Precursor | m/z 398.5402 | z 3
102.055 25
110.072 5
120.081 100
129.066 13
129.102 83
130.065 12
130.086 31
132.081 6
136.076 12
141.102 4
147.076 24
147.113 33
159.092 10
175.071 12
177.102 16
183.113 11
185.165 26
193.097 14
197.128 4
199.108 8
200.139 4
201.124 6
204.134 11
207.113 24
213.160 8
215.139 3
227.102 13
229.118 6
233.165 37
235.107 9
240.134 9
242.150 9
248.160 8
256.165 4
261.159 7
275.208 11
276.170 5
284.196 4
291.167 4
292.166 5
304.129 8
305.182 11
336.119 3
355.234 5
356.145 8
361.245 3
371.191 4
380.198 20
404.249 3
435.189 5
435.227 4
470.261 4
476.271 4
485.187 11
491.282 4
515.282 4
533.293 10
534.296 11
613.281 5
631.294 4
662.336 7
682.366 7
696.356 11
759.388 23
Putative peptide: SSFLPEEEKK
Certainty: 0.99
Could also be: nothing close
PTMs: none; Elemental formula: C53H84N12O19; Bond coverage: 7 of 9; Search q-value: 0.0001; Protein match: Adenosine deaminase (Ada, P03958); Location: 332-341; Measured neutral mass: 1192.599 Da
Ions assigned: 102.055: Imm-E | 120.081: Imm-F | 129.102: y1-H2O | 130.086: y1-NH3 | 147.076: a2 | 147.113: y1 | 175.071: b2 | 275.208: y2 | 304.129: b3-H2O | 356.145: internal-PEE | 371.191: y6-H2O++ | 380.198: y6++ | 404.249: y3 | 435.227: b4 | 485.187: internal-PEEE | 515.282: y4-H2O | 533.293: y4 | 613.281: internal-PEEEK | 662.336: y5 | 759.388: y6

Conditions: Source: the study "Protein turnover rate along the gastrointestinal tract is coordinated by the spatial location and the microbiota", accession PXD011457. In terms of species, the sample is from Mus musculus. The sample: fraction: SAX fraction pH 11. Protein cleavage by trypsin. Peptides were fragmented with HCD.